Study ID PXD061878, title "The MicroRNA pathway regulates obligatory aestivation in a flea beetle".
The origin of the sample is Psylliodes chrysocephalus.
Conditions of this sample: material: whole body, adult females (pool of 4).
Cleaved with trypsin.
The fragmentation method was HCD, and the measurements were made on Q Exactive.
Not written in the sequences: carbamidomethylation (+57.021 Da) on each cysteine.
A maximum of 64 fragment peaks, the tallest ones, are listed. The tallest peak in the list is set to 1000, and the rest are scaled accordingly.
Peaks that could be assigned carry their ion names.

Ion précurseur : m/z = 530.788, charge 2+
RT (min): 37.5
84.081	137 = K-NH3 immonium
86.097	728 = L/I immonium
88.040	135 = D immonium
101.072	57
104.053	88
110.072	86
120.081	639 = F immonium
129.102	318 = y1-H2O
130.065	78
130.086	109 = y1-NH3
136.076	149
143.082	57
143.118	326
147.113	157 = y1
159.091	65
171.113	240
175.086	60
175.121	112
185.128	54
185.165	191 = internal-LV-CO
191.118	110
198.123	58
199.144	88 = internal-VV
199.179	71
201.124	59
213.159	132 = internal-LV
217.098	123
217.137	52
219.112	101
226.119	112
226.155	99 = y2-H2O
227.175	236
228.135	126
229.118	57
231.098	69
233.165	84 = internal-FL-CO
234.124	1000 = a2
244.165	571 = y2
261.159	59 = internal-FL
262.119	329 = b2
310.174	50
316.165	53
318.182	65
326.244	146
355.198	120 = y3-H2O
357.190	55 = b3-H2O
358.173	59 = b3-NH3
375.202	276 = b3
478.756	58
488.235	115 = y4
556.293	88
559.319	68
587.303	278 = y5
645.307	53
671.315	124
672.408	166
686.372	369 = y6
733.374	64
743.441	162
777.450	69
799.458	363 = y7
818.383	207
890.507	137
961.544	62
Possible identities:
#1 NFLVVDEPK 99%
Modified residues: none; Formula: C49H77N11O15; Theoretical neutral mass: 1059.5601 Da; Share of listed intensity explained: 61%; Bond coverage: 6 of 8; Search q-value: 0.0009; Species: Psylliodes chrysocephalus; Order not shown by the fragments: N1-F2, D6-E7